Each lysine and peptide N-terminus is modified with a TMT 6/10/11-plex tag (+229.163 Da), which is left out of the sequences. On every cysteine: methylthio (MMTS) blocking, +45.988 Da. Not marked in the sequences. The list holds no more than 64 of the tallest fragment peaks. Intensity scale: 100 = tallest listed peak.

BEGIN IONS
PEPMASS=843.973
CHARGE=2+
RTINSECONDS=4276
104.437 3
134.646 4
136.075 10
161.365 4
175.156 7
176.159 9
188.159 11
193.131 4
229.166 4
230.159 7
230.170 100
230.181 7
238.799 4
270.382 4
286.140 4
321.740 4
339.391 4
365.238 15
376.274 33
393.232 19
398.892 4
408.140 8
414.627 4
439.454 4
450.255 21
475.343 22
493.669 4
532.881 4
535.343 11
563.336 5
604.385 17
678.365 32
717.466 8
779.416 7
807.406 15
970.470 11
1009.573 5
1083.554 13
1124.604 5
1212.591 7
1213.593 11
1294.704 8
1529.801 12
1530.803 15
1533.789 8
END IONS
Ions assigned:
immonium Y: 136.075
whole tag: 230.170
int GID: 286.140
a1: 365.238
y1: 376.274
b1: 393.232
int DEY: 408.140
b2: 450.255
y2: 475.343
a3: 535.343
b3: 563.336
y3: 604.385
b4: 678.365
y4: 717.466
a5: 779.416
b5: 807.406
b6: 970.470
y6: 1009.573
b7: 1083.554
y7: 1124.604
b8: 1212.591
y9: 1294.704
Shortlist:
- YGIDEYLEVK (secure, 99%)
Calculated mass: 1685.9282 Da
Share of listed intensity explained: 73%
Cleavages seen: 9 of 9
Protein's organism: Oryctolagus cuniculus
Residues whose order the peaks leave open: none

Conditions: Origin (species): Oryctolagus cuniculus. Recorded for this sample: strain: New Zealand White; material: left ventricular myocardium; tmt channels: daunorubicin-treated and saline control, 3 animals each. Proteolytic enzyme: trypsin. Which instrument and fragmentation? Q Exactive and HCD.